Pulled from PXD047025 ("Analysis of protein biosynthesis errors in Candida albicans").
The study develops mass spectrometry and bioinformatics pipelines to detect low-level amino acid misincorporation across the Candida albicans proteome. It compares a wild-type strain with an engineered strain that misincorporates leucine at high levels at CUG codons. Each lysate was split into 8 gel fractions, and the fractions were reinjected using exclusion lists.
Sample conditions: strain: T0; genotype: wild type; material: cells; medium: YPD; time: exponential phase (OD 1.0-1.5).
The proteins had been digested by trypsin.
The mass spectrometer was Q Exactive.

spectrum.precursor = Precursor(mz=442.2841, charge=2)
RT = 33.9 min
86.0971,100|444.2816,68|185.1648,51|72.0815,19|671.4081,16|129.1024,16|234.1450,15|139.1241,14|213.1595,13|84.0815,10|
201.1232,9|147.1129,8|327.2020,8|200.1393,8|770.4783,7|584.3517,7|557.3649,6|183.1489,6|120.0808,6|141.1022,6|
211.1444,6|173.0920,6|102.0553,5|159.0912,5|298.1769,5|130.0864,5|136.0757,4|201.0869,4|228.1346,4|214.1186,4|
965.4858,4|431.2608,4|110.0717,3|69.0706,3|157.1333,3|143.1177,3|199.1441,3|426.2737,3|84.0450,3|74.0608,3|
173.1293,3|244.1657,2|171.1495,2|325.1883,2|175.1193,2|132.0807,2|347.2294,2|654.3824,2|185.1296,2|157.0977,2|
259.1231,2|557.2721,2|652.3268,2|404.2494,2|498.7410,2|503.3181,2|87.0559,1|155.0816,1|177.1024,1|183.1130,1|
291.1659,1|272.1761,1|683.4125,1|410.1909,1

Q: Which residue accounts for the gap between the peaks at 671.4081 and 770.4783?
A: Difference 99.0702, in line with valine (V) (residue mass 99.0684).

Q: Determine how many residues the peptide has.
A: Its length is 8 residues.

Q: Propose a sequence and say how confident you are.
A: IVNIPISK
Conf.: 0.99
Alternative assignments: nothing close

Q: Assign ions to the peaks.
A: {"72.0815": "imm V", "84.0815": "imm K-NH3", "86.0971": "imm L/I", "87.0559": "imm N", "129.1024": "y1-H2O", "130.0864": "y1-NH3", "147.1129": "y1", "173.1293": "int. IS-CO", "183.1130": "int. IS-H2O", "183.1489": "int. IP-CO", "185.1648": "a2", "200.1393": "int. NI-CO", "201.1232": "int. IS", "211.1444": "int. IP", "213.1595": "b2", "214.1186": "int. VN", "228.1346": "int. NI", "234.1450": "y2", "298.1769": "int. PIS", "325.1883": "int. NIP", "327.2020": "b3", "347.2294": "y3", "426.2737": "y4-H2O", "444.2816": "y4", "557.3649": "y5", "654.3824": "y6-NH3", "671.4081": "y6", "770.4783": "y7"}

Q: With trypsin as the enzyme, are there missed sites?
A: No.

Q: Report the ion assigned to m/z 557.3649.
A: Peak at m/z 557.3649, assigned y5: the last 5 residues (IPISK), charge 1+.

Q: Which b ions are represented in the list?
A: b2 and b3.